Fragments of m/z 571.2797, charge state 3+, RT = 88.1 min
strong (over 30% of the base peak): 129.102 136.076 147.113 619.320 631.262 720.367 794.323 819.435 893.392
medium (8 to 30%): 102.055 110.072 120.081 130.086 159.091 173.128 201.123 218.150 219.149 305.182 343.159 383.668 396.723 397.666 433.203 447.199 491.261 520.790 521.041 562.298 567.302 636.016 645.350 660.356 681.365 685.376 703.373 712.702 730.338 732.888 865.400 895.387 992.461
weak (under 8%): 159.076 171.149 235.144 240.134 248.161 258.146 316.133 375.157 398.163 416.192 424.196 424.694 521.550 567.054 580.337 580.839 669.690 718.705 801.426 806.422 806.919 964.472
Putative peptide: AGRC(cam)ADYVVTGAWSAK
Confidence in the match: near certain
Molecular formula: C74H114N22O23S
Share of listed intensity explained: 67%
Backbone bonds with an ion: 10 of 15
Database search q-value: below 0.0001
Protein match: Phosphoserine aminotransferase (PSAT1, Q9Y617)
Location: 95-110
Protein's organism: Homo sapiens
Peak annotations: 147.11 (y1) | 218.15 (y2) | 305.18 (y3) | 491.26 (y4) | 562.30 (y5) | 619.32 (y6) | 720.37 (y7) | 819.44 (y8) | 631.26 (b6) | 316.13 (b6(2+)) | 794.32 (b7) | 397.67 (b7(2+)) | 893.39 (b8) | 447.20 (b8(2+)) | 992.46 (b9) | 129.10 (y1-H2O) | 130.09 (y1-NH3) | 201.12 (y2-NH3) | 801.43 (y8-H2O) | 865.40 (a8) | 964.47 (a9) | 159.08 (int. TG) | 240.13 (int. VTG-H2O) | 258.15 (int. VTG) | 416.19 (int. TGAW) | 136.08 (Y immonium) | 159.09 (W immonium)

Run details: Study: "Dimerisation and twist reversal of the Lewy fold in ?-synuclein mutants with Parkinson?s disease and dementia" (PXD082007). Sample organism: Homo sapiens. Conditions of this sample: material: brain; extract: sarkosyl-insoluble fraction; clinical group: Parkinson's disease; method: label-free LC-MS/MS, Q Exactive Plus. Proteolysis: trypsin. Peptides were fragmented with HCD.